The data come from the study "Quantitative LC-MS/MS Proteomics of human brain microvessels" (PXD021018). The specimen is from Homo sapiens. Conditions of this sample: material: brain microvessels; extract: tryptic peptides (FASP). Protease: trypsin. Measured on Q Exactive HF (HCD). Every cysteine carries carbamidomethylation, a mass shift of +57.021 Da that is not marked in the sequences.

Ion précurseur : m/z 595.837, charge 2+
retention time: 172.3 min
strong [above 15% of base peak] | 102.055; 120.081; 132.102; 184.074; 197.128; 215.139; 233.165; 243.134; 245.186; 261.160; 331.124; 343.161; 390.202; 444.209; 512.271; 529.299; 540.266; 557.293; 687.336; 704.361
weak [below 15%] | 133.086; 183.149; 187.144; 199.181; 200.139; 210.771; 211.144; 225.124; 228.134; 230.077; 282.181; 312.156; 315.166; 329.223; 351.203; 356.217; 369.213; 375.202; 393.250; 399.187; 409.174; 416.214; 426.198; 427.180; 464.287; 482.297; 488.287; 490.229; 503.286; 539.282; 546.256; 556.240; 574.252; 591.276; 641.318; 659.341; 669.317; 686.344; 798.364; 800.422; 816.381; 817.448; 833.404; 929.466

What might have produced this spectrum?
* LTDNIFLEIL [very high, 99%]

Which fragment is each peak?
132.102 y1+, 245.186 y2+, 215.139 b2+, 444.209 b4+, 557.293 b5+, 704.361 b6+, 817.448 b7+, 356.217 y3-H2O+, 197.128 b2-H2O+, 312.156 b3-H2O+, 426.198 b4-H2O+, 427.180 b4-NH3+, 539.282 b5-H2O+, 540.266 b5-NH3+, 686.344 b6-H2O+, 687.336 b6-NH3+, 800.422 b7-NH3+, 929.466 b8-NH3+, 187.144 a2+, 416.214 a4+, 529.299 a5+, 200.139 internal NI-CO, 225.124 internal LE-H2O, 228.134 internal NI, 230.077 internal DN, 233.165 internal IF-CO, 243.134 internal LE, 261.160 internal IF, 331.124 internal TDN, 343.161 internal DNI, 375.202 internal NIF, 390.202 internal FLE, 488.287 internal NIFL, 490.229 internal DNIF, 503.286 internal IFLE, 102.055 imm(E), 120.081 imm(F)

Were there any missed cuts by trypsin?
The peptide contains none.

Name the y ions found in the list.
y1 and y2.